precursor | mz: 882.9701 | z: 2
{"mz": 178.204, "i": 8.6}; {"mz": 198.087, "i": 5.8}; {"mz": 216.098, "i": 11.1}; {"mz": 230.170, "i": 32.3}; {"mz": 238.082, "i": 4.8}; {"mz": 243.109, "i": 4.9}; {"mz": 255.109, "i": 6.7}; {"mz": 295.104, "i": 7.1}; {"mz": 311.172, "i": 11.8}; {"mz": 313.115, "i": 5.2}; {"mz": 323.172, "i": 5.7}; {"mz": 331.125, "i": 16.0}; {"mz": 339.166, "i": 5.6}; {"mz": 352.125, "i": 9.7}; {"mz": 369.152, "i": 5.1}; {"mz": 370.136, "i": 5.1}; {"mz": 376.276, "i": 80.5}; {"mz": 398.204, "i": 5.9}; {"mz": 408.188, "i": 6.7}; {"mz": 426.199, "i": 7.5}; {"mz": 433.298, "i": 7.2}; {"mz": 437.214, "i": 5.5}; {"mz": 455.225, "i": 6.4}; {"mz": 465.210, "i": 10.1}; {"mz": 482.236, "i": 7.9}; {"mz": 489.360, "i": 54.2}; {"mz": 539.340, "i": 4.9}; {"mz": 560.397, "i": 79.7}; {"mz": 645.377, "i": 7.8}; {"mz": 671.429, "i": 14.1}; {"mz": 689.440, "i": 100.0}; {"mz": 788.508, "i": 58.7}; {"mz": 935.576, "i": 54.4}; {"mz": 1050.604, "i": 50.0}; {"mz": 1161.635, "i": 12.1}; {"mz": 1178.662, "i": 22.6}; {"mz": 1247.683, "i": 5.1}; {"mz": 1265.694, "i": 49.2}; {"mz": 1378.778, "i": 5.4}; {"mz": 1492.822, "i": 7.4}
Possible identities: {"GSQGGLSQDFVEALK[TMT6plex]": "almost certain"}
Chemical formula: C74[13C]4H126N19[15N]O26
Error: -0.0 ppm
Explained intensity: 86%
Bonds covered: 11 of 14
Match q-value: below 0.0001
Species: Mus musculus
Neutral mass: 1763.926 Da
Residues the ladder does not order: G1-Q3
Peak assignments:
{"mz": 178.204, "i": 8.6} = ?; {"mz": 198.087, "i": 5.8} = internal SQ-H2O; {"mz": 216.098, "i": 11.1} = internal SQ; {"mz": 230.170, "i": 32.3} = whole tag; {"mz": 238.082, "i": 4.8} = ?; {"mz": 243.109, "i": 4.9} = internal QGG; {"mz": 255.109, "i": 6.7} = b3-H2O; {"mz": 295.104, "i": 7.1} = ?; {"mz": 311.172, "i": 11.8} = ?; {"mz": 313.115, "i": 5.2} = b4-NH3; {"mz": 323.172, "i": 5.7} = ?; {"mz": 331.125, "i": 16.0} = internal SQD; {"mz": 339.166, "i": 5.6} = ?; {"mz": 352.125, "i": 9.7} = ?; {"mz": 369.152, "i": 5.1} = b5-H2O; {"mz": 370.136, "i": 5.1} = b5-NH3; {"mz": 376.276, "i": 80.5} = y1; {"mz": 398.204, "i": 5.9} = ?; {"mz": 408.188, "i": 6.7} = ?; {"mz": 426.199, "i": 7.5} = ?; {"mz": 433.298, "i": 7.2} = ?; {"mz": 437.214, "i": 5.5} = ?; {"mz": 455.225, "i": 6.4} = ?; {"mz": 465.210, "i": 10.1} = ?; {"mz": 482.236, "i": 7.9} = b6-H2O; {"mz": 489.360, "i": 54.2} = y2; {"mz": 539.340, "i": 4.9} = ?; {"mz": 560.397, "i": 79.7} = y3; {"mz": 645.377, "i": 7.8} = ?; {"mz": 671.429, "i": 14.1} = y4-H2O; {"mz": 689.440, "i": 100.0} = y4; {"mz": 788.508, "i": 58.7} = y5; {"mz": 935.576, "i": 54.4} = y6; {"mz": 1050.604, "i": 50.0} = y7; {"mz": 1161.635, "i": 12.1} = y8-NH3; {"mz": 1178.662, "i": 22.6} = y8; {"mz": 1247.683, "i": 5.1} = y9-H2O; {"mz": 1265.694, "i": 49.2} = y9; {"mz": 1378.778, "i": 5.4} = y10; {"mz": 1492.822, "i": 7.4} = y12

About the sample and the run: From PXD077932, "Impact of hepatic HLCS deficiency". The biological material was derived from Mus musculus. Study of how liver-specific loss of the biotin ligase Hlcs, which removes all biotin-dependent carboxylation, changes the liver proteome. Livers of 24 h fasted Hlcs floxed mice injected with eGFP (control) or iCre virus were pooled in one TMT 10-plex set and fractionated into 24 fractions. Sample details: run type: fraction series; material: liver; genotype: Hlcs floxed; time: 24 h fasted; tmt mix: eGFP-injected control and iCre-injected Hlcs liver knockout; fraction: 17. enzyme=trypsin. Fragmentation: HCD; instrument: Orbitrap Fusion Lumos.